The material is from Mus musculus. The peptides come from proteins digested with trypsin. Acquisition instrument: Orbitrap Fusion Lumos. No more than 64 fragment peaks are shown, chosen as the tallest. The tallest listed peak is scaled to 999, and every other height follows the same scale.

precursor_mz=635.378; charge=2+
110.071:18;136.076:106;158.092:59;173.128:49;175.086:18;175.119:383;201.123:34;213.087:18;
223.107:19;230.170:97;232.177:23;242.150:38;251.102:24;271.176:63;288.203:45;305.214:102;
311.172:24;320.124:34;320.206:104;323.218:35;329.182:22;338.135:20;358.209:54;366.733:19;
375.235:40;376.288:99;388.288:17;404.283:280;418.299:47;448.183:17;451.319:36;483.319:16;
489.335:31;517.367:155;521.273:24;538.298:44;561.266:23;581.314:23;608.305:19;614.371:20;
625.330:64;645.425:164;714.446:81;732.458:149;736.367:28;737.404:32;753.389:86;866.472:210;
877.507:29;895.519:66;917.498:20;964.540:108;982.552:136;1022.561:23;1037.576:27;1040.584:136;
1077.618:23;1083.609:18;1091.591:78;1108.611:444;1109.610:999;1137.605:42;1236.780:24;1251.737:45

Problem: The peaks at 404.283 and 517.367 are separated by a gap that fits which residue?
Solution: The residue matching the gap of 113.084 is leucine or isoleucine (L/I), residue mass 113.084.

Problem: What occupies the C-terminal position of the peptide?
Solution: R = arginine.

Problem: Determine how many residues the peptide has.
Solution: 8 amino acid residues.

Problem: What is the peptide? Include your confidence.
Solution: {"[TMTpro]-VIQSYSIR": 0.99}

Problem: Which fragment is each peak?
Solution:
m/z 175.119: y1
m/z 288.203: y2
m/z 375.235: y3
m/z 538.298: y4
m/z 625.330: y5
m/z 753.389: y6
m/z 866.472: y7
m/z 404.283: b1
m/z 517.367: b2
m/z 645.425: b3
m/z 732.458: b4
m/z 895.519: b5
m/z 982.552: b6
m/z 158.092: y1-NH3
m/z 271.176: y2-NH3
m/z 358.209: y3-NH3
m/z 521.273: y4-NH3
m/z 608.305: y5-NH3
m/z 736.367: y6-NH3
m/z 714.446: b4-H2O
m/z 877.507: b5-H2O
m/z 964.540: b6-H2O
m/z 1077.618: b7-H2O
m/z 376.288: a1
m/z 173.128: int(SI-CO)
m/z 201.123: int(SI)
m/z 223.107: int(SY-CO)
m/z 242.150: int(IQ)
m/z 251.102: int(SY)
m/z 311.172: int(IQS-H2O)
m/z 320.124: int(SYS-H2O)
m/z 329.182: int(IQS)
m/z 338.135: int(SYS)
m/z 136.076: Imm-Y
m/z 305.214: whole tag